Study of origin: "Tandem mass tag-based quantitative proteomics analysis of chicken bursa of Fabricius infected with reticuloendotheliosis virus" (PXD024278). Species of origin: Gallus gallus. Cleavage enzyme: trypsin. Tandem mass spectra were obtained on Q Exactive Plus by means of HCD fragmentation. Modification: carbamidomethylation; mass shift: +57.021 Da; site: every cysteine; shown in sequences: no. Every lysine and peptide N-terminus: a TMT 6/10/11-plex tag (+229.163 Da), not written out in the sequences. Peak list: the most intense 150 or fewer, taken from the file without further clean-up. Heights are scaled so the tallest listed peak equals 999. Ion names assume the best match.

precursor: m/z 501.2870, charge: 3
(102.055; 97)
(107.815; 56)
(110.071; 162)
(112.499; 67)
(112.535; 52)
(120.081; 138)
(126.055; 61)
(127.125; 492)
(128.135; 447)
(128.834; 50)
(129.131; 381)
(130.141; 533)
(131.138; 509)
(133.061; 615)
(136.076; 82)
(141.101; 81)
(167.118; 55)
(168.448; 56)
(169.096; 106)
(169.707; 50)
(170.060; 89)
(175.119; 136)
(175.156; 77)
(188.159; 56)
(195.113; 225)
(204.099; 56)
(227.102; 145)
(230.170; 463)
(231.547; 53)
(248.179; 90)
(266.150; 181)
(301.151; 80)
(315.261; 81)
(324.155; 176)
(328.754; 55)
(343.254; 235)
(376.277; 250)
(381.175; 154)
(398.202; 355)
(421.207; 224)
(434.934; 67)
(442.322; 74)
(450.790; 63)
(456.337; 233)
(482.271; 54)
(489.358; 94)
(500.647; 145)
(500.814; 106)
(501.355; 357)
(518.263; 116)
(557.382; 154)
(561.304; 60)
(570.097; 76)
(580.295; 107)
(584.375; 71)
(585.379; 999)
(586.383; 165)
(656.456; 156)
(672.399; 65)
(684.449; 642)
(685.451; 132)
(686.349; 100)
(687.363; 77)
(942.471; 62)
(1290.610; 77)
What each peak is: 133.061 (y1), 204.099 (y2), 301.151 (y3), 398.202 (y4), 343.254 (b1), 456.337 (b2), 585.379 (b3), 684.449 (b4), 381.175 (y4-NH3), 315.261 (a1), 557.382 (a3), 656.456 (a4), 141.101 (internal PA-CO), 167.118 (internal PP-CO), 169.096 (internal PA), 195.113 (internal PP), 227.102 (internal PE), 266.150 (internal PPA), 324.155 (internal PPE), 421.207 (internal PPPE), 518.263 (internal PPPEP), 102.055 (imm E), 230.170 (cleaved tag), 127.125 (reporter), 128.135 (reporter), 129.131 (reporter), 130.141 (reporter), 131.138 (reporter), 586.383 (b3 M+1), 685.451 (b4 M+1)
Leading candidate: LIEVPPPEPPAN, 0.99
PTMs: only the fixed ones
Elemental formula: C67[13C]4H113N14[15N]O20
Monoisotopic mass: 1500.8391 Da
Error: +0.1 ppm
Intensity explained: 72%
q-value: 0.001
Species: Gallus gallus